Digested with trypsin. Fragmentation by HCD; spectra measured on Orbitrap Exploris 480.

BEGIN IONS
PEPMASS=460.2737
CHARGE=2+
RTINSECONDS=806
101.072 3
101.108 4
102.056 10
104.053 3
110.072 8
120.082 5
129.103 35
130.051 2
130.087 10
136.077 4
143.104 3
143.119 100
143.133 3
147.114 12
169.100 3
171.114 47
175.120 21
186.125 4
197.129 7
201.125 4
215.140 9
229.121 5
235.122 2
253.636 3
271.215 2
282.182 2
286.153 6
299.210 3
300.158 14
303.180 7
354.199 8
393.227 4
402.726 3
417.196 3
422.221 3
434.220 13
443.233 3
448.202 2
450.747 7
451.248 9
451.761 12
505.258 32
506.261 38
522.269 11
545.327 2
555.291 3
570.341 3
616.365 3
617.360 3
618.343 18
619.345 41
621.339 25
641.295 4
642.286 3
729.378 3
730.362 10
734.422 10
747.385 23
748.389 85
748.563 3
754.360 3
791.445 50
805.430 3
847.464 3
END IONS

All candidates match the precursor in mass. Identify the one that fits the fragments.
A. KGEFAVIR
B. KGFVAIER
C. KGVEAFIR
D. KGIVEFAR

Answer: D, KGIVEFAR. Matches (b and y ions) = 4 for A, 4 for B, 4 for C and 8 for D.

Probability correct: 0.99
Marked peaks:
175.120	y1
393.227	y3
522.269	y4
621.339	y5
734.422	y6
791.445	y7
186.125	b2
299.210	b3
169.100	b2-NH3
282.182	b3-NH3
101.108	a1
271.215	a3
451.761	parent-NH3^2+
102.056	E immonium
120.082	F immonium
Further peaks fit a co-eluting peptide: AVEIAMQR, 2+, precursor 459.25. Ions: b2 171.114, b3 300.158, y2 303.180, y3 434.220, y4 505.258, y5 618.343, y6 747.385